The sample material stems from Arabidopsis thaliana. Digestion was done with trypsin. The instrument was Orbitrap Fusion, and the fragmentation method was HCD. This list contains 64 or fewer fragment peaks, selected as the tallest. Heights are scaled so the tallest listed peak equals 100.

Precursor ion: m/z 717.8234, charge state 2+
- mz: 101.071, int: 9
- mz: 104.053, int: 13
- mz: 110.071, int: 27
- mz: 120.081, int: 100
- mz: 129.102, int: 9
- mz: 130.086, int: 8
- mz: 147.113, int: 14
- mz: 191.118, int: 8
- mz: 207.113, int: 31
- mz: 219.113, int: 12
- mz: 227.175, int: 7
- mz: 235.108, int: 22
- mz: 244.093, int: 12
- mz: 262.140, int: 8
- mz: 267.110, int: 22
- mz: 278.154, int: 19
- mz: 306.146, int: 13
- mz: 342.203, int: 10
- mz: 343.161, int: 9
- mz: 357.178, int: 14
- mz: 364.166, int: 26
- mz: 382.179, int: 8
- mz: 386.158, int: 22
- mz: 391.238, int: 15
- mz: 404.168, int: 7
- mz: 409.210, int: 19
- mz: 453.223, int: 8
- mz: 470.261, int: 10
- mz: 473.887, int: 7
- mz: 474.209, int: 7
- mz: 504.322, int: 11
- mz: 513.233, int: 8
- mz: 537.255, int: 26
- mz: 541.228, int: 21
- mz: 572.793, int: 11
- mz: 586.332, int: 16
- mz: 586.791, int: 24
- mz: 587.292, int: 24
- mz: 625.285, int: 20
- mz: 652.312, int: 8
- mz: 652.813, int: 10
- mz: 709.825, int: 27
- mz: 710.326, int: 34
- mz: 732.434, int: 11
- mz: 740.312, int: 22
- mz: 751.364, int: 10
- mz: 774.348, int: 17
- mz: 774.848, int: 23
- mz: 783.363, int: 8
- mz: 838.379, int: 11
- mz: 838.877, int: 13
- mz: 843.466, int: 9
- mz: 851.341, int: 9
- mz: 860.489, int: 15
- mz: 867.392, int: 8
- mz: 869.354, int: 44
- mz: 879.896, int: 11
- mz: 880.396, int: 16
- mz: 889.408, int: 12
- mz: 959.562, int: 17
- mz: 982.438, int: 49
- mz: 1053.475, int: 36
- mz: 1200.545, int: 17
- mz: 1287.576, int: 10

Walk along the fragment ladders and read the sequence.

With a charge of 2+, the precursor at m/z 717.8234 amounts to 1433.632 Da as a neutral molecule.

y ladder (C-terminus first), start = water + proton (19.018):
y1 147.113: +128.095 = K
y2 262.140: +115.027 = D
y3 409.210: +147.070 = F
y5 625.285: +216.075 = maybe C + L/I, or D + T, or E + S; order not shown
y6 740.312: +115.027 = D
y7 869.354: +129.042 = E
y8 982.438: +113.084 = L/I
y9 1053.475: +71.037 = A
y10 1200.545: +147.070 = F
y11 1287.576: +87.031 = S
Step from the last y ion to MH+: 147.06 = F

The b series is read from the N-terminus and starts from a proton (1.007):
b2 235.108: +234.101 = maybe A + Y, or F + S, or H + P; order not shown
b3 382.179: +147.071 = F

So far the sequence reads FSFALED[216.075 Da]FDK, with masses in place of the unread parts. Any L could be I.

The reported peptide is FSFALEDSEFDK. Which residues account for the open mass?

Gap 216.075 -> SE (216.075)
The peptide's calculated mass is 1433.635 Da.

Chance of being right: 0.99
Peak identities: 120.08 -> imm. F, 129.10 -> y1-H2O, 130.09 -> y1-NH3, 147.11 -> y1, 191.12 -> internal-FA-CO, 207.11 -> a2, 219.11 -> internal-FA, 235.11 -> b2, 262.14 -> y2, 306.15 -> internal-SFA, 364.17 -> b3-H2O, 382.18 -> b3, 409.21 -> y3, 625.29 -> y5, 740.31 -> y6, 851.34 -> y7-H2O, 869.35 -> y7, 982.44 -> y8, 1053.48 -> y9, 1200.55 -> y10, 1287.58 -> y11
Further peaks fit a co-eluting peptide: HEHHPLHGQVMDEQTMVQDILLMK (4+, m/z 717.35): 267.11 -> b2, 278.15 -> y2, 391.24 -> y3, 404.17 -> b3, 504.32 -> y4, 541.23 -> b4, 732.43 -> y6, 751.36 -> b6, 860.49 -> y7, 959.56 -> y8